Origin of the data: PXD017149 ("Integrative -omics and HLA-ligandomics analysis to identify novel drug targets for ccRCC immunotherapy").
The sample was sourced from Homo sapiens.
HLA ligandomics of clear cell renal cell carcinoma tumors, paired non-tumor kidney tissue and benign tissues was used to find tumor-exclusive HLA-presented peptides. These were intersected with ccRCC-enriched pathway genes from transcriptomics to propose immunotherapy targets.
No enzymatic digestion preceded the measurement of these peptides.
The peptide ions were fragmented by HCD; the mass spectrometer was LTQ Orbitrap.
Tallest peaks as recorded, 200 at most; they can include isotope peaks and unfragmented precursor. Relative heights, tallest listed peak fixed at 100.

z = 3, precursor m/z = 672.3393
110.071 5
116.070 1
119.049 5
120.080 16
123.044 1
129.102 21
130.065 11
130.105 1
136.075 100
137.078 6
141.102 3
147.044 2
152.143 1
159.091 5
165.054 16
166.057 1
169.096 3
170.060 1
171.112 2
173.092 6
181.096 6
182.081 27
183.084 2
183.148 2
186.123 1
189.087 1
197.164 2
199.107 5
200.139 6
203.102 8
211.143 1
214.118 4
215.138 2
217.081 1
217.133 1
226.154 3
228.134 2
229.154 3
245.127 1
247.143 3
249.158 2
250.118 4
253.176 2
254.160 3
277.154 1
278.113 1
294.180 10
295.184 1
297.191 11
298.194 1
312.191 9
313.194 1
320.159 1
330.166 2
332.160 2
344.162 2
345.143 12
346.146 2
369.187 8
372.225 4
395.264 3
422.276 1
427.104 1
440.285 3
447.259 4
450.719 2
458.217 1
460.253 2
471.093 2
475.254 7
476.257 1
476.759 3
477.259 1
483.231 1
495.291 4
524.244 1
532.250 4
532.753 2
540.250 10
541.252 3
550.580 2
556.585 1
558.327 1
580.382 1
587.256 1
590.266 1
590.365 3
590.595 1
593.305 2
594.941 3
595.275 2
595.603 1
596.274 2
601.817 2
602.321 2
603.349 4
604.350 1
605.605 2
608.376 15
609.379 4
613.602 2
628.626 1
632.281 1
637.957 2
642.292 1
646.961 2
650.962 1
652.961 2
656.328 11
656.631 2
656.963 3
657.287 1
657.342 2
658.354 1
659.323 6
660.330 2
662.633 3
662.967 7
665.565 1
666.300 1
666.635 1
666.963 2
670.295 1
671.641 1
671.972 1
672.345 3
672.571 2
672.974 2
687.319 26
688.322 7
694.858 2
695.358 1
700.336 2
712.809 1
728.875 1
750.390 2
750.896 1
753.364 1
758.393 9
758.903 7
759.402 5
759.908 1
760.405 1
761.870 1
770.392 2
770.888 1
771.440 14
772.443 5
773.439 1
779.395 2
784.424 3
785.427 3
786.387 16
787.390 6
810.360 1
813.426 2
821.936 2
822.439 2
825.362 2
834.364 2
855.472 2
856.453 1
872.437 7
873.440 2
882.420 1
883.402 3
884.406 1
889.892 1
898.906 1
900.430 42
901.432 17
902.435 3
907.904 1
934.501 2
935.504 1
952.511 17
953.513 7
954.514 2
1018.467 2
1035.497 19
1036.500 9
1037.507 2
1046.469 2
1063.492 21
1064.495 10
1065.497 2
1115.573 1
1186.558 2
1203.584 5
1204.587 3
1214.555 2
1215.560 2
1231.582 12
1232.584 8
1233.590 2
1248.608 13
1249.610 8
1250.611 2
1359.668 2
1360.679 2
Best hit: RPDNGFVNYPAKPTLYY
Assignment confidence: 99%
Modifications: none
Elemental formula: C95H135N23O26
Calculated mass: 2013.9949 Da
Error: +0.6 ppm
Matched intensity: 69%
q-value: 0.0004
Protein: Beta-2-glycoprotein 1 (APOH, P02749)
Location: 210-226
Protein's organism: Homo sapiens
Measured neutral mass: 2013.996 Da
Matched peaks: 120.080 (imm(F)), 136.075 (imm(Y)), 137.078 (imm(Y) isotope), 141.102 (int(PA-CO)), 169.096 (int(PA)), 171.112 (int(PT-CO)), 181.096 (int(PT-H2O)), 182.081 (y(1)), 183.084 (y(1) isotope), 186.123 (int(VN-CO)), 199.107 (int(PT)), 200.139 (int(AK)), 214.118 (int(VN)), 215.138 (int(TL)), 226.154 (int(KP)), 247.143 (int(FV)), 249.158 (int(LY-CO)), 250.118 (int(NY-CO)), 254.160 (b(2)), 277.154 (int(LY)), 278.113 (int(NY)), 294.180 (int(PTL-H2O)), 295.184 (int(PTL-H2O) isotope), 297.191 (int(PAK)), 298.194 (int(PAK) isotope), 312.191 (int(PTL)), 313.194 (int(PTL) isotope), 332.160 (int(YPA)), 344.162 (b(6)++), 345.143 (y(2)), 346.146 (y(2) isotope), 369.187 (b(3)), 440.285 (int(KPTL)), 450.719 (b(8)++), 460.253 (int(YPAK)), 475.254 (int(PTLY)), 476.257 (int(PTLY) isotope), 476.759 (y(8)++), 477.259 (y(8)++ isotope), 483.231 (b(4)), 495.291 (int(PAKPT)), 532.250 (b(9)++), 532.753 (b(9)++ isotope), 540.250 (b(5)), 541.252 (b(5) isotope), 608.376 (int(PAKPTL)), 609.379 (int(PAKPTL) isotope), 656.328 (y(5)), 659.323 (a(6)), 660.330 (a(6) isotope), 670.295 (b(6)-NH3), 687.319 (b(6)), 688.322 (b(6) isotope), 728.875 (b(13)++), 758.393 (a(7)), 759.402 (a(7) isotope), 760.405 (a(7) 2nd isotope), 770.392 (b(14)-H2O++), 770.888 (b(14)-H2O++ isotope), 779.395 (b(14)++), 784.424 (y(6)), 785.427 (y(6) isotope), 786.387 (b(7)), 787.390 (b(7) isotope), 872.437 (a(8)), 873.440 (a(8) isotope), 882.420 (b(8)-H2O), 883.402 (b(8)-NH3), 884.406 (b(8)-NH3 isotope), 900.430 (b(8)), 901.432 (b(8) isotope), 902.435 (b(8) 2nd isotope), 934.501 (y(8)-H2O), 935.504 (y(8)-H2O isotope), 952.511 (y(8)), 953.513 (y(8) isotope), 954.514 (y(8) 2nd isotope), 1035.497 (a(9)), 1036.500 (a(9) isotope), 1037.507 (a(9) 2nd isotope), 1046.469 (b(9)-NH3), 1063.492 (b(9)), 1064.495 (b(9) isotope), 1065.497 (b(9) 2nd isotope), 1115.573 (y(9)), 1203.584 (a(11)), 1204.587 (a(11) isotope), 1214.555 (b(11)-NH3), 1215.560 (b(11)-NH3 isotope), 1231.582 (b(11)), 1232.584 (b(11) isotope), 1233.590 (b(11) 2nd isotope), 1359.668 (b(12)), 1360.679 (b(12) isotope)